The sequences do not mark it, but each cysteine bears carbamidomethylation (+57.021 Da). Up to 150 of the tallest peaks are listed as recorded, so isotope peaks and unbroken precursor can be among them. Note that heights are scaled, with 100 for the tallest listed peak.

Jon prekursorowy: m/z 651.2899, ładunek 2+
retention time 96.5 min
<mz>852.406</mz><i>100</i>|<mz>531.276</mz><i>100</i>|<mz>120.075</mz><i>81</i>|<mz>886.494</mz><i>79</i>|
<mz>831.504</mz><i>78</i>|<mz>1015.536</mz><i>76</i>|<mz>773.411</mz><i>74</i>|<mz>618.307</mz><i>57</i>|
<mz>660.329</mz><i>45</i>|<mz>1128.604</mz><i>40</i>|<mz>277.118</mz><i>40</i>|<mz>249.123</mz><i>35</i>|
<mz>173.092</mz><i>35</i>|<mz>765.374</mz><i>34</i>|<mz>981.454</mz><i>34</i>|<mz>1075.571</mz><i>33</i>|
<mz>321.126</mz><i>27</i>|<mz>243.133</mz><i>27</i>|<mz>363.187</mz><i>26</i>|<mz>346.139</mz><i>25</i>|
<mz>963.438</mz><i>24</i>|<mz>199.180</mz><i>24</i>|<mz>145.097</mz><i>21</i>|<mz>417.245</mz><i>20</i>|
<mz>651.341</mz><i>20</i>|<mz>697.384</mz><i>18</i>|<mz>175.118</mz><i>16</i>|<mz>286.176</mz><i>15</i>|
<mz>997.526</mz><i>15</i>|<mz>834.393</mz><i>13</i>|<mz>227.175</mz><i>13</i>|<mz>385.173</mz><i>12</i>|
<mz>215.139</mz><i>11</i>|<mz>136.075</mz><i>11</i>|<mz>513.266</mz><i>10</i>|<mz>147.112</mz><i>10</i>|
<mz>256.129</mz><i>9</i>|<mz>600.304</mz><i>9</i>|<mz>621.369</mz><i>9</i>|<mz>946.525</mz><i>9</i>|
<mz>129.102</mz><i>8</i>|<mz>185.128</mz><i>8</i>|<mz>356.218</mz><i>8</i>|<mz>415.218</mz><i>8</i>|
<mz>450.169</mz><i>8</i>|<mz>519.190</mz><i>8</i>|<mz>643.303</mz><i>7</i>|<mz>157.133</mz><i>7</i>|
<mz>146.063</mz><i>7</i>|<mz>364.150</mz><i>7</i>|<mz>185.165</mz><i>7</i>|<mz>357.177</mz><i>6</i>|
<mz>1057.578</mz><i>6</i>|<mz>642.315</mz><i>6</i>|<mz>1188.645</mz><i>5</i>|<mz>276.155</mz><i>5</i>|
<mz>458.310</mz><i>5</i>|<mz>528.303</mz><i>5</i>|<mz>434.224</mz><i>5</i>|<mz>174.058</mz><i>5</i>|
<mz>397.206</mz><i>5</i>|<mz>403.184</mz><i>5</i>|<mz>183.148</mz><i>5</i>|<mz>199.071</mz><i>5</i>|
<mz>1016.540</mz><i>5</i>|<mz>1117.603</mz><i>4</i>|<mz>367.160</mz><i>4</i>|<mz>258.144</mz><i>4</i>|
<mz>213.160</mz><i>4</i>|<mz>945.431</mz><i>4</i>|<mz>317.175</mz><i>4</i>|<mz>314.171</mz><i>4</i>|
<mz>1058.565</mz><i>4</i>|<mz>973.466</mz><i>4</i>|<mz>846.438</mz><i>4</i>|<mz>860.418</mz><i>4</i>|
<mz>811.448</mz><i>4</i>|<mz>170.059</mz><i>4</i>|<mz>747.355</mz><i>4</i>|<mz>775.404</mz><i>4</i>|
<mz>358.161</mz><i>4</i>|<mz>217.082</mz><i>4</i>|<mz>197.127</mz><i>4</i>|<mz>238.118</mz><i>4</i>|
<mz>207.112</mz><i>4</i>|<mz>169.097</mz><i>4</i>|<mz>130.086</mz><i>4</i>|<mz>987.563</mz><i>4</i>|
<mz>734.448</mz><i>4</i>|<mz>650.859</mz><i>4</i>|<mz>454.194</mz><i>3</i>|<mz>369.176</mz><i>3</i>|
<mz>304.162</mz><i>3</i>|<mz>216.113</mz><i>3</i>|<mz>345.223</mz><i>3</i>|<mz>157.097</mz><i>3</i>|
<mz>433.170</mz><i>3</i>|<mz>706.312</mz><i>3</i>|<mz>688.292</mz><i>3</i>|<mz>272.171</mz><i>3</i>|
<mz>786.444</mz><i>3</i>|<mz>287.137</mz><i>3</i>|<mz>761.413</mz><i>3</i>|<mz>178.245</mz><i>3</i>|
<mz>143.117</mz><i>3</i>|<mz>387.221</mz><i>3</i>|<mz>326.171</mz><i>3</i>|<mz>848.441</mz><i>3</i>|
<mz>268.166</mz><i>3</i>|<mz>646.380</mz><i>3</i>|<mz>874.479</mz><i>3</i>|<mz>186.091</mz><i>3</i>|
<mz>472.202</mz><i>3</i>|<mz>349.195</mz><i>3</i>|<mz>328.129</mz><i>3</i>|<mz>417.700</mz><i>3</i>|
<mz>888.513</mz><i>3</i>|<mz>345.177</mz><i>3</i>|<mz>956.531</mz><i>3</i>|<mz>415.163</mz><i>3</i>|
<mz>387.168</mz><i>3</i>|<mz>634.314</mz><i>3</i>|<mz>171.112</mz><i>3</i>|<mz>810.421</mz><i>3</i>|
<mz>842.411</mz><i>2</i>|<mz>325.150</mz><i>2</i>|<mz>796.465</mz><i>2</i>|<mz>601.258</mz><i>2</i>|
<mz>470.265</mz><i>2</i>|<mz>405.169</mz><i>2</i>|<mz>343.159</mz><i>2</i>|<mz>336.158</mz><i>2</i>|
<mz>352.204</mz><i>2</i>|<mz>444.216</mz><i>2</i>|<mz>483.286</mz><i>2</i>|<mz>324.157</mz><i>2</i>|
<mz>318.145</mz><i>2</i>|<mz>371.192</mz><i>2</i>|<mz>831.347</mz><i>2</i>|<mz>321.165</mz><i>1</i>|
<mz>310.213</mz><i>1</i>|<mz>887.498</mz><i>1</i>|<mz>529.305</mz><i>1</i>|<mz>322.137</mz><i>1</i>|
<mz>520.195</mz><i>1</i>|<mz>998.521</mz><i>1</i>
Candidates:
  [Acetyl]-MFESFSPASEK (confidence 99%)
Modified residues: acetylation on the N-terminus; Theoretical neutral mass: 1300.5646 Da; Mass error: +0.5 ppm; Share of listed intensity explained: 33%; Bonds covered: 10 of 10; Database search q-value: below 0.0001; Protein: L-lactate dehydrogenase (g.36670, A0A1B6EQX6); Location: 1-11; Observed mass: 1300.565 Da
Peak labels: {"147.112": "y1", "276.155": "y2", "363.187": "y3", "434.224": "y4", "531.276": "y5", "618.307": "y6", "765.374": "y7", "852.406": "y8", "981.454": "y9", "174.058": "b1", "321.126": "b2", "450.169": "b3", "129.102": "y1-H2O", "130.086": "y1-NH3", "258.144": "y2-H2O", "345.177": "y3-H2O", "513.266": "y5-H2O", "600.304": "y6-H2O", "834.393": "y8-H2O", "417.700": "y8-H2O 2+", "963.438": "y9-H2O", "519.190": "b4-H2O", "146.063": "a1", "238.118": "internal SPA-H2O", "256.129": "internal SPA", "322.137": "internal SFS", "343.159": "internal SPAS", "346.139": "internal FES-H2O", "364.150": "internal FES", "385.173": "internal PASE", "520.195": "b4-H2O iso1"}

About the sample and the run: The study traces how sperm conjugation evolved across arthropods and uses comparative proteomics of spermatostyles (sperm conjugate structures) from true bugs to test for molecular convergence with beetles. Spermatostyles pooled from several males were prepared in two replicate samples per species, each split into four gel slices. Recorded for this sample: organism: Cuerna striata; material: spermatostyles (pooled from several males); extract: SDS-PAGE gel slice, in-gel tryptic digest; fraction: gel slice 3. The protease here was trypsin. Measurements were performed with Orbitrap Fusion Lumos as the instrument.